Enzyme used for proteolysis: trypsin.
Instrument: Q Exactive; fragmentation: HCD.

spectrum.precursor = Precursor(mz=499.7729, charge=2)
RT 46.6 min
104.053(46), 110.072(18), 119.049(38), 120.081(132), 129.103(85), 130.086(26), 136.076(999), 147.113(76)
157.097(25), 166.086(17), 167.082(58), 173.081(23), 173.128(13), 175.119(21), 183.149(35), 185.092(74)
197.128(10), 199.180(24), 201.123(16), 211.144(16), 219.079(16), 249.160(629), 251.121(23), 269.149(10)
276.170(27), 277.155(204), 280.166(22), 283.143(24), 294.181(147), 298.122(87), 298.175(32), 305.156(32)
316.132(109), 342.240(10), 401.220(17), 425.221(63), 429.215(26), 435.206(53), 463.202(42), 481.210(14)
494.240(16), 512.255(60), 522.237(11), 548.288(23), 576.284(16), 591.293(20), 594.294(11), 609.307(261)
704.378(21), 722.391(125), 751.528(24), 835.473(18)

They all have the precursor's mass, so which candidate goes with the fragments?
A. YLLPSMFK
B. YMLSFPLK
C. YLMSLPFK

Answer: A, YLLPSMFK.

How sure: almost certain
Identified fragments:
136.076: immonium Y
249.160: a2
609.307: y5
277.155: b2
294.181: y2
120.081: immonium F
722.391: y6
316.132: internal PSM
298.122: internal PSM-H2O
129.103: y1-H2O
147.113: y1
185.092: internal PS
425.221: y3
512.255: y4
167.082: internal PS-H2O
104.053: immonium M
463.202: internal PSMF
183.149: internal LP-CO
305.156: y5²⁺
298.175: internal LPS
276.170: y2-H2O
130.086: y1-NH3
429.215: internal LPSM
157.097: internal PS-CO
280.166: internal LPS-H2O
704.378: y6-H2O
591.293: y5-H2O
835.473: y7
219.079: internal SM
211.144: internal LP
494.240: y4-H2O